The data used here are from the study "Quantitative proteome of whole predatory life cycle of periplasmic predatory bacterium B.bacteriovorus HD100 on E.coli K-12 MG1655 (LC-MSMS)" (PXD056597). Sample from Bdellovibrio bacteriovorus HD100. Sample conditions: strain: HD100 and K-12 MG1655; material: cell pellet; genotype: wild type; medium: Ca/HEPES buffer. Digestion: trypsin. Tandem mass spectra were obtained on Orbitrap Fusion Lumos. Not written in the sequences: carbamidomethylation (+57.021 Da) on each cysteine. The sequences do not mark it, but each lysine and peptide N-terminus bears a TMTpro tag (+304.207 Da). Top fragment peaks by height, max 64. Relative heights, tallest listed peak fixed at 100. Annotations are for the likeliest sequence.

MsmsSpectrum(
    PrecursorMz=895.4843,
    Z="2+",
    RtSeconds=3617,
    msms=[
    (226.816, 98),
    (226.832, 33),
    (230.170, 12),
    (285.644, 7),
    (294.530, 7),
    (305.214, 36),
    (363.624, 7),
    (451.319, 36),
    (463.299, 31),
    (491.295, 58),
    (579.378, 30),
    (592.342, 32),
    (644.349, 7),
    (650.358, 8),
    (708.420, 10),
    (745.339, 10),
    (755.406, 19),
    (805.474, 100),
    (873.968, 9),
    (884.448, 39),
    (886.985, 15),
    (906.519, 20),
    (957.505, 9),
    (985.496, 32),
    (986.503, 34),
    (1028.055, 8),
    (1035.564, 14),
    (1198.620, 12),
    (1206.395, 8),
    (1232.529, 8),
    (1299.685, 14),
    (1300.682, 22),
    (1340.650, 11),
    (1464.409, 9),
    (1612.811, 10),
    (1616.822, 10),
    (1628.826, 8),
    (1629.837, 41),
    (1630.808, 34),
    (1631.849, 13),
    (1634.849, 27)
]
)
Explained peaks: y1 at 451.319, y2 at 579.378, y3 at 708.420, y4 at 805.474, y5 at 906.519, y6 at 1035.564, y7 at 1198.620, y8 at 1299.685, b1 at 491.295, b2 at 592.342, b3 at 755.406, b4 at 884.448, b5 at 985.496, a1 at 463.299, a5 at 957.505, intact tag at 305.214, b5 M+1 at 986.503, y8 M+1 at 1300.682
Likeliest peptide: WTYETPEQK [0.99]
PTMs: only the fixed ones
Elemental formula: C70[13C]14H126N14[15N]4O24
Calculated monoisotopic mass: 1788.9543 Da
Matched intensity: 58%
From protein: Type I restriction enzyme endonuclease subunit (hsdR, Q6MH63)
Residues: 823-831
Protein's organism: Bdellovibrio bacteriovorus
Neutral mass: 1788.954 Da